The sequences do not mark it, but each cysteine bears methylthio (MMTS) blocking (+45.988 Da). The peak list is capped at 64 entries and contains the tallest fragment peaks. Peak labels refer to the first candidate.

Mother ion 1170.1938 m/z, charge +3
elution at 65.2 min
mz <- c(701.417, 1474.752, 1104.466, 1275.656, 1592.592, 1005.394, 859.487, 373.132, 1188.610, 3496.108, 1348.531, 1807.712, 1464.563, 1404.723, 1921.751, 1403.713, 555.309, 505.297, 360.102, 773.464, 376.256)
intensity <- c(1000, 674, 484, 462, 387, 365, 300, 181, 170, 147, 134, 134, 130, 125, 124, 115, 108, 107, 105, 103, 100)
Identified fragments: 701.42 -> y6, 1474.75 -> y14, 1104.47 -> b9, 1275.66 -> y12, 1592.59 -> b13, 1005.39 -> b8, 859.49 -> y8, 373.13 -> b3, 1188.61 -> y11, 1348.53 -> b11, 1807.71 -> b15, 1404.72 -> y13 isotope, 1921.75 -> b16, 1403.71 -> y13, 555.31 -> internal-PVETK, 505.30 -> y4, 360.10 -> internal-DED, 376.26 -> y3
Best candidate: [Acetyl]-SNEVDRM[Oxidation]DVDEDESQNIAQSSNQSAPVETKK (confident, 99%)
Calculated monoisotopic mass: 3507.5543 Da
Mass error: +1.5 ppm
Matched intensity: 93%
Taxon: Saccharomyces cerevisiae
Observed mass: 3507.560 Da
Order not shown by the fragments: S1-E3, V4-D8, D10-E11, D12-E13, S14-Q15, S21-Q23, S24-A25, P26-V27, T29-K31

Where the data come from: The material is from Saccharomyces cerevisiae. Conditions of this sample: material: whole cell lysate, affinity pulldown eluate; medium: YPD; time: mid-exponential phase. Digested with trypsin. The peptides were measured on Q Exactive.